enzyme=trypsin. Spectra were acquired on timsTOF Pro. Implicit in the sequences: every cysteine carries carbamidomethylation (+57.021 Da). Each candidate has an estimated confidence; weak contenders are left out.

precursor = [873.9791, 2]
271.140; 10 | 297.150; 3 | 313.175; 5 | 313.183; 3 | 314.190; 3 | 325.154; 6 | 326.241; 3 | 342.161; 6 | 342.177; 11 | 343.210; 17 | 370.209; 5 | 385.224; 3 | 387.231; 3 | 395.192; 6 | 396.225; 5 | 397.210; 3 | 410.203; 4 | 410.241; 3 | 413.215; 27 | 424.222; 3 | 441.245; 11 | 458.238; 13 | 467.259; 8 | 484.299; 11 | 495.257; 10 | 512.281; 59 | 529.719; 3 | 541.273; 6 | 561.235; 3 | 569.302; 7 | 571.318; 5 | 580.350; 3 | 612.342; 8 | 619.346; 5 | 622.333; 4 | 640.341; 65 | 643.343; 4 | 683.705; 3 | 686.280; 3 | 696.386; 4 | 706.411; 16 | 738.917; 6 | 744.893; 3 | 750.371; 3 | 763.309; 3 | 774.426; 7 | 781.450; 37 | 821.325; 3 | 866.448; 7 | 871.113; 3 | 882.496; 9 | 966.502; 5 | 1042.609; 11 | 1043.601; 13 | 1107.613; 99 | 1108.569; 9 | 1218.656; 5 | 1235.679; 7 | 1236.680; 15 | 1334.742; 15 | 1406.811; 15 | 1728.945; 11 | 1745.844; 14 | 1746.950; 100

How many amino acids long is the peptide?
17 amino acid residues.

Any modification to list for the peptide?
None.

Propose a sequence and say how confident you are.
AQAAAVQPQTPLIDPAR (confidence 0.99)

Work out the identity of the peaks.
y3 343.210, y4 458.238, y5 571.318, y7 781.450, y8 882.496, y10 1107.613, y11 1235.679, y12 1334.742, y14(2+) 738.917, y15(2+) 774.426, b3 271.140, b4 342.177, b5 413.215, b6 512.281, b7 640.341, b10 966.502, y11-NH3 1218.656, b4-NH3 325.154, b6-NH3 495.257, b7-H2O 622.333, a7 612.342, parent 1746.950, internal-AAVQ 370.209, internal-AVQP 396.225, internal-IDPA 397.210, internal-PQTP 424.222

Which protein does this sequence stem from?
Outer membrane lipoprotein Blc (CCNA_03011, A0A0H3CC38), residues 12 to 28.

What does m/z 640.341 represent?
Ion: b7. m/z: 640.341. Corresponds to the first 7 residues (AQAAAVQ), charge 1+.

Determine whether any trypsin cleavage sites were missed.
Zero missed sites.